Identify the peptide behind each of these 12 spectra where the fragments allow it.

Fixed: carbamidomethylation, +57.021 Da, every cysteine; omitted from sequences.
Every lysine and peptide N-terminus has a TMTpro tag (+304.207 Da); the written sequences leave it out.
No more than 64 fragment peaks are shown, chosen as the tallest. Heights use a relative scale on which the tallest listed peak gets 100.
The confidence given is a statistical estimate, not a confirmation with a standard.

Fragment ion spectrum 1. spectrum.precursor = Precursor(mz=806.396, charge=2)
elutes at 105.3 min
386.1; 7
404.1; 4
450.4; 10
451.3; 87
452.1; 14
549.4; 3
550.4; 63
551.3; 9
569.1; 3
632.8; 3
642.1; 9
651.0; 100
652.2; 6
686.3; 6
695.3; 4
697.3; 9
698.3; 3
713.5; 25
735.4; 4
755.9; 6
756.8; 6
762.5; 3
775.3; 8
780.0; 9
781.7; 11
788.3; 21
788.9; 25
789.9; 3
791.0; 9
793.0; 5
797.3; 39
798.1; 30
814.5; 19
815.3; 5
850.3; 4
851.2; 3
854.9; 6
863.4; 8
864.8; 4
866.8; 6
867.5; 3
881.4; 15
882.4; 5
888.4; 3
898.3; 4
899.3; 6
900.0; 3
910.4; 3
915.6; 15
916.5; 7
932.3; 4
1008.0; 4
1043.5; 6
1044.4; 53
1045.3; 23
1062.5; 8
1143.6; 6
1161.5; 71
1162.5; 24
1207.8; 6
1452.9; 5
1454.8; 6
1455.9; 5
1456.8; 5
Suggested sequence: no confident match

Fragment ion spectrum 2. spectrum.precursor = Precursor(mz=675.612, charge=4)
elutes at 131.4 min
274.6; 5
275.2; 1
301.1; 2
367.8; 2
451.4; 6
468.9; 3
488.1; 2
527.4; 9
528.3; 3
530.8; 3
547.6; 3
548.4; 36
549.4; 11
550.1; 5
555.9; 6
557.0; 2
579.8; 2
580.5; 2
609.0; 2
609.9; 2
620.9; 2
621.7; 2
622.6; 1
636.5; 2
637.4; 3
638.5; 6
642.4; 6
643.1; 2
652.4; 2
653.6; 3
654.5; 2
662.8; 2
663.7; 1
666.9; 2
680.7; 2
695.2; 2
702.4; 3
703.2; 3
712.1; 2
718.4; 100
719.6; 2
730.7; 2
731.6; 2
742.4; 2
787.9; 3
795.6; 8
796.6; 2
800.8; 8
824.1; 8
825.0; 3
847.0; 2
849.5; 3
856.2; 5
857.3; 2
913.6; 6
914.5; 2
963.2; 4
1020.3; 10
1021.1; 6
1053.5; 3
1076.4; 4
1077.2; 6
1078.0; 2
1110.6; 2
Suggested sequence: unidentified

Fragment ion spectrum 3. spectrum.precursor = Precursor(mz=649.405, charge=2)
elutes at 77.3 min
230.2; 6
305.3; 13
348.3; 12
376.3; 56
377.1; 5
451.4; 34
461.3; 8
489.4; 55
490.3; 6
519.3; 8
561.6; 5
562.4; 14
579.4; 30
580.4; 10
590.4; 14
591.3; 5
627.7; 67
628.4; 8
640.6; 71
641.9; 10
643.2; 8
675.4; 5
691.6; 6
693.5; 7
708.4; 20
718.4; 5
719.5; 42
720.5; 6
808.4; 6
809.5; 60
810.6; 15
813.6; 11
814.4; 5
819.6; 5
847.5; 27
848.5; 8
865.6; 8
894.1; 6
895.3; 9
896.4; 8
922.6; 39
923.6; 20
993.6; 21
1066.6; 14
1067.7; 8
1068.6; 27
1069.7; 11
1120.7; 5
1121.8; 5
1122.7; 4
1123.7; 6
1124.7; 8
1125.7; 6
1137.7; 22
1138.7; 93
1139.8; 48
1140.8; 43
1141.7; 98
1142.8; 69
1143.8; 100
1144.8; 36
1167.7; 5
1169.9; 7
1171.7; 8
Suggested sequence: ALTAGEK
Est. probability: 65%
Marked peaks: {"348.3": "a1", "376.3": "b1", "377.1": "b1 iso1", "451.4": "y1", "461.3": "a2", "489.4": "b2", "490.3": "b2 iso1", "562.4": "a3", "580.4": "y2", "590.4": "b3", "591.3": "b3 iso1", "640.6": "prec-H2O^2", "708.4": "y4", "718.4": "b5", "809.5": "y5", "810.6": "y5 iso1", "819.6": "a6", "847.5": "b6", "848.5": "b6 iso1", "922.6": "y6", "923.6": "y6 iso1"}

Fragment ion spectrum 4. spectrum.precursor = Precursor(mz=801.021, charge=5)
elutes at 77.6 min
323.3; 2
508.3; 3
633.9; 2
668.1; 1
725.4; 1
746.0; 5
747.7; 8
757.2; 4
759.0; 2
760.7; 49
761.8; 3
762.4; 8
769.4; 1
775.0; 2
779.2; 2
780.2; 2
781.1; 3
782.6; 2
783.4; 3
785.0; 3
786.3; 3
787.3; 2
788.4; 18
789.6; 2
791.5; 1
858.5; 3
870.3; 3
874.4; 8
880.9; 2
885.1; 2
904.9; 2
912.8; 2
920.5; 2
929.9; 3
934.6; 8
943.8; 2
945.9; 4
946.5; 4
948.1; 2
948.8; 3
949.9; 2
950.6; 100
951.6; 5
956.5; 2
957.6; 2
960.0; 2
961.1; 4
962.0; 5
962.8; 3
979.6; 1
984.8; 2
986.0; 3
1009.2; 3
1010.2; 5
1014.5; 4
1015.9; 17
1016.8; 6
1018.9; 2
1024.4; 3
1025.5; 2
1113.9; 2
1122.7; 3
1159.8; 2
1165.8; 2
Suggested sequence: unassigned

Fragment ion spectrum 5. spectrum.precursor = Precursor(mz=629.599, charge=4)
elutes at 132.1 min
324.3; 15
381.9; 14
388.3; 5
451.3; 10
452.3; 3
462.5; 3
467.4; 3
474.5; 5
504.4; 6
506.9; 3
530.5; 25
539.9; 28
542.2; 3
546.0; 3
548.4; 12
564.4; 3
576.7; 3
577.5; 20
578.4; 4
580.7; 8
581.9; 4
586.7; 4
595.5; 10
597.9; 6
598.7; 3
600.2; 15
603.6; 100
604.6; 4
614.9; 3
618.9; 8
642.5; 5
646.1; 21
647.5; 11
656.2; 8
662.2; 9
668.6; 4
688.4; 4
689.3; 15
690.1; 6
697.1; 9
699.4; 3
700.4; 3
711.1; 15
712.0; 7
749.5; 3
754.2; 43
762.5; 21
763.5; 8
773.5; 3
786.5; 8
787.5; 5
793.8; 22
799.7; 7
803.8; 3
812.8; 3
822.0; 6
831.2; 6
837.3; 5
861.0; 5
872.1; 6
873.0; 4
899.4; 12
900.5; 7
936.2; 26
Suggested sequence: NQLIHELMHPVLSGELQPR
Est. probability: 50%
Marked peaks: {"548.4": "y10^2", "699.4": "y6", "711.1": "b9^2", "773.5": "b4", "786.5": "y7", "787.5": "y7 iso1", "872.1": "y15^2", "899.4": "y8", "900.5": "y8 iso1"}

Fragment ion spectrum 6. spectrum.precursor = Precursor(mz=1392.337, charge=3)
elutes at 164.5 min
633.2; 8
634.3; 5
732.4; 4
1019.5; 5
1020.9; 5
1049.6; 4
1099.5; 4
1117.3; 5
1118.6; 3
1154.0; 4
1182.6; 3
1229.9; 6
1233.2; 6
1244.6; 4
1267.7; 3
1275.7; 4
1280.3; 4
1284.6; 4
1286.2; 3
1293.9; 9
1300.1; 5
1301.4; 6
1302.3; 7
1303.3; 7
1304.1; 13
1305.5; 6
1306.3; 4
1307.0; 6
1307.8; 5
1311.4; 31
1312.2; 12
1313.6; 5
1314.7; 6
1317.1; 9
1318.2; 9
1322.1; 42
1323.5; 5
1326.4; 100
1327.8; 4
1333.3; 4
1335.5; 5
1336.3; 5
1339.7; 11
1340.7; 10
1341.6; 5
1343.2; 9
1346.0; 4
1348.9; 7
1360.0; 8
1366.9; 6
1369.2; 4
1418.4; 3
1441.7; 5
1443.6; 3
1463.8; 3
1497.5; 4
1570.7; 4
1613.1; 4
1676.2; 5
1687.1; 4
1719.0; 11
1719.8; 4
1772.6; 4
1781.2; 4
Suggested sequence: unknown

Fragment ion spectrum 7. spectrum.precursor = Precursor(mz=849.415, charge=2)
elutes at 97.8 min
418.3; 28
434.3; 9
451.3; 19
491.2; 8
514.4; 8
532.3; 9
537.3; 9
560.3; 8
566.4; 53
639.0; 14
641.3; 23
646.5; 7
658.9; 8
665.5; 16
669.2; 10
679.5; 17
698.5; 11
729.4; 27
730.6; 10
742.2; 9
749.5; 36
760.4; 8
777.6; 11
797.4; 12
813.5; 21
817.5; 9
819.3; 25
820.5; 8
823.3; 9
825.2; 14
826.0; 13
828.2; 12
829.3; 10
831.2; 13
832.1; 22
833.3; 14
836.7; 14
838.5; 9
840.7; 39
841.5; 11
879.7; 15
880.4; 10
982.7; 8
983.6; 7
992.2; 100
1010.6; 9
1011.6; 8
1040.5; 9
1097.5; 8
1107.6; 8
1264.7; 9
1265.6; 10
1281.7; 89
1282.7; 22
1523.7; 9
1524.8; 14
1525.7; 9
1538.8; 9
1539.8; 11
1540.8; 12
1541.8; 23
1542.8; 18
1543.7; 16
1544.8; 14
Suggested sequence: EGTGTEMPMIGDR
Est. probability: 40%
Marked peaks: {"434.3": "b1", "491.2": "b2", "819.3": "y7", "820.5": "y7 iso1", "840.7": "prec-H2O^2", "1010.6": "b7", "1107.6": "b8", "1264.7": "y12", "1523.7": "b12"}

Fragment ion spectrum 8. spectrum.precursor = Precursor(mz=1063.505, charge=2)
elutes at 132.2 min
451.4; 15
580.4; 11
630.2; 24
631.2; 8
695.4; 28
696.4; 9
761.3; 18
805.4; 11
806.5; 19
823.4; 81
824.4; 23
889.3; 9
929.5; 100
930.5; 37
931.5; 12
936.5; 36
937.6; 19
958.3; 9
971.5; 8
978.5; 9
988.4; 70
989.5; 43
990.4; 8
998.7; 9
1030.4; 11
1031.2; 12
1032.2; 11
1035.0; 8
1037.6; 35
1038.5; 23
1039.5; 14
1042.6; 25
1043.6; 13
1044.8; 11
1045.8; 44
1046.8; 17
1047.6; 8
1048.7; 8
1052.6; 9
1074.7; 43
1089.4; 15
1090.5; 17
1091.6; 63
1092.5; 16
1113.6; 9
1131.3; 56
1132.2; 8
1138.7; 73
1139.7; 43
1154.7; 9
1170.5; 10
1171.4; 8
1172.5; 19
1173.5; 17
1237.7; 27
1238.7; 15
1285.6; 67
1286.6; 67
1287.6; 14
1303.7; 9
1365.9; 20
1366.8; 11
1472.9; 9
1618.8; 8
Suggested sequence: DCNFFQWEDEK
Est. probability: 50%
Marked peaks: {"451.4": "y1", "580.4": "y2 or b2", "695.4": "y3", "696.4": "y3 iso1", "823.4": "b4-H2O", "971.5": "b5-NH3", "988.4": "b5", "989.5": "b5 iso1", "1138.7": "y6", "1139.7": "y6 iso1", "1285.6": "y7", "1286.6": "y7 iso1"}

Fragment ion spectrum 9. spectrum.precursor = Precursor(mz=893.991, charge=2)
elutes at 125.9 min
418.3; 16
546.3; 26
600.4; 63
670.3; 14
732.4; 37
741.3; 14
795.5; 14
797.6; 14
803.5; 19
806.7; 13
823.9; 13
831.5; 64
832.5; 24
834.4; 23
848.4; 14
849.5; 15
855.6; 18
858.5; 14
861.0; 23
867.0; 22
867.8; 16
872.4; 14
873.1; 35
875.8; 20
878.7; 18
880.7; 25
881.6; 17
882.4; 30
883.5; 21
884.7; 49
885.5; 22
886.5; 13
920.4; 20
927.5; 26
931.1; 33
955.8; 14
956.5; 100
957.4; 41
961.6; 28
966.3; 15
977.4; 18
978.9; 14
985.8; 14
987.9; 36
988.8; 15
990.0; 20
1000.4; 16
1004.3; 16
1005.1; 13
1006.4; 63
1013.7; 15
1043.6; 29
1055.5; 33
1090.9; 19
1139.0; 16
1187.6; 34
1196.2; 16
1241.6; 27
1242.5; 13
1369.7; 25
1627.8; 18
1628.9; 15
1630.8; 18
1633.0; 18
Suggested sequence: LQWVPGSDGASPIR
Est. probability: 85%
Formula: C74[13C]7H128N20[15N]2O23 | Explained intensity: 37% | Cleavages seen: 5 of 13 | Protein: Protein sidekick-1 (SDK1, Q7Z5N4) | Protein positions: 1497-1510
Marked peaks: {"418.3": "b1", "546.3": "b2", "600.4": "y6", "732.4": "b3", "803.5": "a4", "831.5": "b4", "832.5": "b4 iso1", "884.7": "prec-H2O^2", "956.5": "y10", "957.4": "y10 iso1", "1055.5": "y11", "1187.6": "b8", "1241.6": "y12", "1242.5": "y12 iso1", "1369.7": "y13"}

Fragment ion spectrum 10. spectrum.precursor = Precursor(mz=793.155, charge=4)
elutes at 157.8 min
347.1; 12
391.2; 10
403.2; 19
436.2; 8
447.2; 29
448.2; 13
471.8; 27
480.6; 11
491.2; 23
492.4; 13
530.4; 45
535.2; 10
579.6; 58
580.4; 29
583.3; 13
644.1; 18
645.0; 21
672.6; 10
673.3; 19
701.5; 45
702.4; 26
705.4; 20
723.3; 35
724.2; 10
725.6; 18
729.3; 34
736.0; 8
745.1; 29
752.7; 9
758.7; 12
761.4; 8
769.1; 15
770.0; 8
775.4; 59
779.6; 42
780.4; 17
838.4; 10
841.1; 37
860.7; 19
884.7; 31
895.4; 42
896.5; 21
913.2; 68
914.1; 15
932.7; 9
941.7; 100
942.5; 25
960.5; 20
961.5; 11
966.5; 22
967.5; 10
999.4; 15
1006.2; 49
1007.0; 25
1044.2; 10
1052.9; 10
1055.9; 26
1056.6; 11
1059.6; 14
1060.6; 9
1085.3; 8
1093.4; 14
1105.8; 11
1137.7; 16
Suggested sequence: none found

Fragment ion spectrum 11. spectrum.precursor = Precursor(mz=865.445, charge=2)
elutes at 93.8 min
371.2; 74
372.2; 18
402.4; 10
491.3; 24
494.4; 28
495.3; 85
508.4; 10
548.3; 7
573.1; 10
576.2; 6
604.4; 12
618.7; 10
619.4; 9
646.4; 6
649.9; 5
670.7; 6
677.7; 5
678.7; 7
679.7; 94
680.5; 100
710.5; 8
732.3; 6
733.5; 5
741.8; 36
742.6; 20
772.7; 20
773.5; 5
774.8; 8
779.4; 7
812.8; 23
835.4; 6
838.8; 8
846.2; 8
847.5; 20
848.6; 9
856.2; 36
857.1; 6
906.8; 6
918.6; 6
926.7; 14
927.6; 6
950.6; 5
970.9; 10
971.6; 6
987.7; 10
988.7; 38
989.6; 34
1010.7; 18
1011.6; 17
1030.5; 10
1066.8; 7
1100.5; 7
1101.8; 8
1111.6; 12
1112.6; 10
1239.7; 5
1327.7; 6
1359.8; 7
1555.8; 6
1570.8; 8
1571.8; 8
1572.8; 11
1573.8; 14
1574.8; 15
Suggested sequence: no peptide assigned

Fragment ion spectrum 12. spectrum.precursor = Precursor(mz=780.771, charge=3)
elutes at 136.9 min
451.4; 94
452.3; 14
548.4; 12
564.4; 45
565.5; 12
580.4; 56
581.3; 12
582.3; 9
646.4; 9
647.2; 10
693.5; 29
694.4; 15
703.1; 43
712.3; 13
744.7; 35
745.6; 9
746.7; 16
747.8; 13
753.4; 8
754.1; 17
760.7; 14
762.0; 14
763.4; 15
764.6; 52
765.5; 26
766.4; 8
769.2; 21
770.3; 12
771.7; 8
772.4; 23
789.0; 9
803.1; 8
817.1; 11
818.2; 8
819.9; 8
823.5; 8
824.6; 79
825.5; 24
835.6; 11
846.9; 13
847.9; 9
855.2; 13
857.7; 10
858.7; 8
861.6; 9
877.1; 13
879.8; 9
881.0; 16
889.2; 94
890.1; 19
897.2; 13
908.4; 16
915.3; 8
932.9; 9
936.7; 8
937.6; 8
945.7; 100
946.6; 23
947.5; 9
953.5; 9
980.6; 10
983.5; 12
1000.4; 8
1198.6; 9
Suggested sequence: FQPPPEYQLTAAELK
Est. probability: 99%
Formula: C97[13C]14H172N20[15N]4O30 | Explained intensity: 58% | Cleavages seen: 8 of 14 | Protein: BEN domain-containing protein 3 (BEND3, Q5T5X7) | Protein positions: 240-254
Marked peaks: {"451.4": "y1", "564.4": "y2", "565.5": "y2 iso1", "580.4": "b2", "581.3": "b2 iso1", "646.4": "b8^2", "693.5": "y3", "694.4": "y3 iso1", "703.1": "b9^2", "744.7": "b10-H2O^2", "753.4": "b10^2", "764.6": "y4", "765.5": "y4 iso1", "789.0": "b11^2", "824.6": "b12^2", "835.6": "y5", "881.0": "y13^2", "889.2": "b13^2", "945.7": "b14^2"}

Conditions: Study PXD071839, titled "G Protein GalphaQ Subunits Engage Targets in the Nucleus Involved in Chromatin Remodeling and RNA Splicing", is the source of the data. Sample from Homo sapiens. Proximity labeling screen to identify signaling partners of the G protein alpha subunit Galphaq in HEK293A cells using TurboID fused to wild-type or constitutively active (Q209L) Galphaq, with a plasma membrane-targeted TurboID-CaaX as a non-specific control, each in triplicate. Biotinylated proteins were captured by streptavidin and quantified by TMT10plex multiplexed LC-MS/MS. Conditions of this sample: strain: HEK293A; material: cells; extract: streptavidin pulldown of biotinylated proteins; multiplexed conditions: Galphaq(Q209L)-TurboID, Galphaq(wild type)-TurboID, TurboID-CaaX control. The peptides result from digestion with trypsin. Run on Orbitrap Fusion, fragmented with CID. Fragment tolerance: 0.5 m/z.